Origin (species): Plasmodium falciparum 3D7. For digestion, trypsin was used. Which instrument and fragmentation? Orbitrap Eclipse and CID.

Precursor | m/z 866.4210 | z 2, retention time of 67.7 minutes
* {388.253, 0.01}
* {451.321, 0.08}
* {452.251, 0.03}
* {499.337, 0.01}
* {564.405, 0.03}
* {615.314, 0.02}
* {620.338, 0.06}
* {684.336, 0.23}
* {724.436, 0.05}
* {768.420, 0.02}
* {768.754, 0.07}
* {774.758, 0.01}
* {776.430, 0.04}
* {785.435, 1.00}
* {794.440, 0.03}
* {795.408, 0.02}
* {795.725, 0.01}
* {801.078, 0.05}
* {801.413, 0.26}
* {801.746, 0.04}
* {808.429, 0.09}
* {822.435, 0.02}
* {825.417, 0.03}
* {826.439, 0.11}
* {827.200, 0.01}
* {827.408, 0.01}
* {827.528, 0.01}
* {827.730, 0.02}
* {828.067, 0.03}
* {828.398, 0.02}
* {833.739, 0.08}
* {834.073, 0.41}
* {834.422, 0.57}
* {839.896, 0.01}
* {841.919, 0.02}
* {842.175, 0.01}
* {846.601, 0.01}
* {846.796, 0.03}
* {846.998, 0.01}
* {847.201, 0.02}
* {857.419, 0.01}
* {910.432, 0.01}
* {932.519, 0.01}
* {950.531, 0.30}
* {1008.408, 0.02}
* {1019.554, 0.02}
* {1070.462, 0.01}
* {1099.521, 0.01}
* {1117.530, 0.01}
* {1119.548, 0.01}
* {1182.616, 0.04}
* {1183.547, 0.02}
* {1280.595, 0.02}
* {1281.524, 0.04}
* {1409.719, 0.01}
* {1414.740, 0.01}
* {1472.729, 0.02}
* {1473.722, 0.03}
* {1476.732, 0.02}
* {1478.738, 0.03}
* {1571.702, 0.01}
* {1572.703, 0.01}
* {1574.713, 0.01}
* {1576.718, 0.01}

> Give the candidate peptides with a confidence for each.
1) (+304.21)-M(+15.99)YS(+79.97)PEC(+57.02)IK(+304.21) (0.99)

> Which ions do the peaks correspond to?
451.32,y1+
452.25,b1+
564.41,y2+
615.31,b2+
684.34,b3-H3PO4+
724.44,y3+
834.42,precursor-CH4SO++
857.42,precursor-H2O++
910.43,b5-H3PO4+
932.52,y5-H2O+
950.53,y5+
1008.41,b5+
1019.55,y6-H3PO4+
1070.46,b6-H3PO4+
1099.52,y6-H2O+
1117.53,y6+
1182.62,y7-H3PO4+
1183.55,b7-H3PO4+
1280.60,y7+
1281.52,b7+

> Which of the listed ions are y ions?
y1, y2, y3, y5, y6 and y7.

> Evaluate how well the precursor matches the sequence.
The expected m/z is 866.4208, making the error +0.3 ppm.

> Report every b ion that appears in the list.
b1, b2, b5 and b7.